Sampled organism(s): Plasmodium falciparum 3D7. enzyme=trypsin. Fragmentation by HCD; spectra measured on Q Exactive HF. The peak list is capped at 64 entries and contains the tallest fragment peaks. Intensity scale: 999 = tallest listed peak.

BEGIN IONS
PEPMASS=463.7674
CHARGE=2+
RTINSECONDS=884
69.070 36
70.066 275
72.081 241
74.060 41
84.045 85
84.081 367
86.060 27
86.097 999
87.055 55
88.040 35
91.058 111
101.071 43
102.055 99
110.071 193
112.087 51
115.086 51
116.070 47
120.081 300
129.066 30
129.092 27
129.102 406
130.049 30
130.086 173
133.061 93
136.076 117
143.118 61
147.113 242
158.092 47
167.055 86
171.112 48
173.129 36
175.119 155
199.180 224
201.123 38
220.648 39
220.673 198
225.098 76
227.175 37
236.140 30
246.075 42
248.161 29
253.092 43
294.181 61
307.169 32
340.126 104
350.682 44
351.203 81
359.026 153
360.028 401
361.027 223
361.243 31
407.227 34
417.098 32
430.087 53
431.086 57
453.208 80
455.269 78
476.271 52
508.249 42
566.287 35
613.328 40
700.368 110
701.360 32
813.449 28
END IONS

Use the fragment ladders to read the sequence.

With a charge of 2+, the precursor at m/z 463.7674 amounts to 925.520 Da as a neutral molecule.

y series read C-terminus first; origin at water plus a proton (19.018):
y1 147.113: +128.095 = K
y2 248.161: +101.048 = T
y3 361.243: +113.082 = L/I
y4 476.271: +115.028 = D
y5 613.328: +137.057 = H
y6 700.368: +87.040 = S
y7 813.449: +113.081 = L/I
From the last y ion to the intact peptide (MH+): 113.08 = L/I

b series, N-terminal end first, starting from the mass of a proton (1.007):
b2 227.175: +226.168 = perhaps L/I + L/I
b 566.287: +339.112 = unidentified residues
What is left from the last b ion to MH+ less water: 342.23 = unidentified residues

Spectrum assigned to LLSHDLTK (calc. 925.523 Da). The mass differences alone cannot distinguish L from I.

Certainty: almost certain
Fragment ions: imm(T) at 74.060, imm(K-NH3) at 84.081, imm(L/I) at 86.097, imm(D) at 88.040, imm(H) at 110.071, y1-H2O+ at 129.102, y1-NH3+ at 130.086, y1+ at 147.113, a2+ at 199.180, b2+ at 227.175, y2+ at 248.161, y5++ at 307.169, internal SHD at 340.126, y6++ at 350.682, y3+ at 361.243, y7++ at 407.227, internal LSHD at 453.208, y4+ at 476.271, b5+ at 566.287, y5+ at 613.328, y6+ at 700.368, y7+ at 813.449